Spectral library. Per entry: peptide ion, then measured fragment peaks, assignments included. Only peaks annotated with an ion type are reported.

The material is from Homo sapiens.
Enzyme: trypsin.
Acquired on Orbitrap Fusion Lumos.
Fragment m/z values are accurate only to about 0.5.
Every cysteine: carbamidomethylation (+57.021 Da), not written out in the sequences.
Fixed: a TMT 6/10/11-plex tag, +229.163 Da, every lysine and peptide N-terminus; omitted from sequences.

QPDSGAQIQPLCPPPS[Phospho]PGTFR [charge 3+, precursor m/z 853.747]
(358.15 | 0.066) = b1
(420.93 | 0.068) = y8-98^2
(514.00 | 0.282) = b8^2
(518.52 | 1.000) = y9^2
(570.35 | 0.030) = b3
(577.51 | 0.224) = y5
(578.54 | 0.080) = y5+i
(598.23 | 0.133) = y10^2
(626.34 | 0.074) = b10^2
(654.64 | 0.102) = y12-98^2 or y11^2
(683.27 | 0.160) = b11^2
(703.43 | 0.354) = y12^2
(763.27 | 0.357) = b12^2
(767.68 | 0.112) = y13^2
(785.53 | 0.095) = b6
(913.47 | 0.250) = b7
(937.53 | 0.126) = y9-98
(938.48 | 0.137) = y8
(1026.64 | 0.223) = b8
(1027.79 | 0.039) = b8+i
(1035.51 | 0.845) = y9
(1036.44 | 0.486) = y9+i
(1154.60 | 0.849) = b9
(1195.55 | 0.096) = y10
(1196.59 | 0.049) = y10+i
(1364.68 | 0.068) = b11
(1365.60 | 0.062) = b11+i
(1524.74 | 0.244) = b12
ID confidence: fairly high